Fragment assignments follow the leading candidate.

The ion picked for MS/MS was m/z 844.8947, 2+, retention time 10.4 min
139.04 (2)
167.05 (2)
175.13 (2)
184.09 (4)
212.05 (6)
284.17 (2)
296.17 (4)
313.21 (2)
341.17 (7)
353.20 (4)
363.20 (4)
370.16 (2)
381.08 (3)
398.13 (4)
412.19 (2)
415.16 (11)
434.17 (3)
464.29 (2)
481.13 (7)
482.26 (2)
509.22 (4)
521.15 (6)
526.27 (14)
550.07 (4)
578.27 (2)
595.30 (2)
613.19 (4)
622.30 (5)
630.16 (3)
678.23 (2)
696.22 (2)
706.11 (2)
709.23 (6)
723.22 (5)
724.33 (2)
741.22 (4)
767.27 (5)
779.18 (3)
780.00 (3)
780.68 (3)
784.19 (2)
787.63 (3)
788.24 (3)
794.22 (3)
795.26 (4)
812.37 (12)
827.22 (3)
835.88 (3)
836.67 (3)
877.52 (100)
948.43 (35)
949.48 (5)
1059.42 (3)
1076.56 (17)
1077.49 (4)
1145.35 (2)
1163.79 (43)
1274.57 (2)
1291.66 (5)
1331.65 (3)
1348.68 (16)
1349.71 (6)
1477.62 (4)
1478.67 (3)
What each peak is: {"175.13": "y1", "363.20": "y3", "434.17": "y4", "521.15": "y5", "622.30": "y6", "709.23": "y7", "877.52": "y9", "948.43": "y10", "1076.56": "y11", "1163.79": "y12", "1291.66": "y13", "1348.68": "y14", "1477.62": "y15", "212.05": "b2", "341.17": "b3", "398.13": "b4", "526.27": "b5", "613.19": "b6", "741.22": "b7", "812.37": "b8", "1274.57": "y13-NH3", "1331.65": "y14-NH3", "509.22": "b5-NH3", "595.30": "b6-H2O", "723.22": "b7-H2O", "794.22": "b8-H2O", "795.26": "b8-NH3", "184.09": "a2", "313.21": "a3", "370.16": "a4", "835.88": "prec-H2O^2", "949.48": "y10+i", "1077.49": "y11+i", "1349.71": "y14+i", "1478.67": "y15+i"}
Rank 1: [+57.0215]-GPEGQSQAPASTSASTR - more likely than not

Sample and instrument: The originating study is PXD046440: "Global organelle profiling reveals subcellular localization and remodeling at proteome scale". The study's record names Homo sapiens and Human coronavirus OC43. The proteins underwent trypsin digestion. Peptides were fragmented with HCD and the spectra were recorded on Orbitrap Fusion Lumos. Low-resolution MS/MS; allow 0.5 m/z on fragment masses.